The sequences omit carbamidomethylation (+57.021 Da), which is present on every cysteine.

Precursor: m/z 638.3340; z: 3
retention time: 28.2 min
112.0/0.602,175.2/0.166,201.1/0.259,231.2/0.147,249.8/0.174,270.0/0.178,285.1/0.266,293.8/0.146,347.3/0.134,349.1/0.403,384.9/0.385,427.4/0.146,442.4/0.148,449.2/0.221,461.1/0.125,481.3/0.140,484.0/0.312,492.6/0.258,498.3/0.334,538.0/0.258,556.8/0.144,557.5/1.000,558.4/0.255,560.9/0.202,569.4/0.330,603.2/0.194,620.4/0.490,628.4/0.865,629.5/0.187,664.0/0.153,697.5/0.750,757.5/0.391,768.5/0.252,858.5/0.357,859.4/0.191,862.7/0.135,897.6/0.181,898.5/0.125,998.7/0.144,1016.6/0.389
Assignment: RAAQAAQAESATEAPLTAR, probability 0.99
Mods: none
Chemical formula: C78H133N27O29
Mass error: +2.0 ppm
Explained intensity: 66%
Bond coverage: 12 of 18
Stretches of unproven order: R1-Q4, S10-A11, P15-L16, T17-A18
What each peak is: 557.5 y5 | 628.4 y6 | 697.5 b7 | 757.5 y7 | 1016.6 y10 | 384.9 b8++ | 858.5 y8 | 498.3 b5 | 569.4 b6 | 484.0 b10-H2O++ | 285.1 b6++ | 558.4 y5 iso1 | 768.5 b8 | 859.4 y8 iso1 | 629.5 y6 iso1 | 897.6 b9 | 249.8 b5++ | 175.2 y1 | 664.0 y13-H2O++ | 442.4 y4-H2O | 427.4 b4 | 481.3 b5-NH3 | 347.3 y3 | 898.5 b9 iso1

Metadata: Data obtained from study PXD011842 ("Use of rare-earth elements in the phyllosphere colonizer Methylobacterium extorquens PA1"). In terms of species, the sample is from Methylorubrum extorquens PA1. Sample details: strain: PA1; material: bacterial cells. Digestion protease: trypsin. The spectra come from Orbitrap Fusion, and fragmentation was by HCD. Fragment m/z values are accurate only to about 0.5.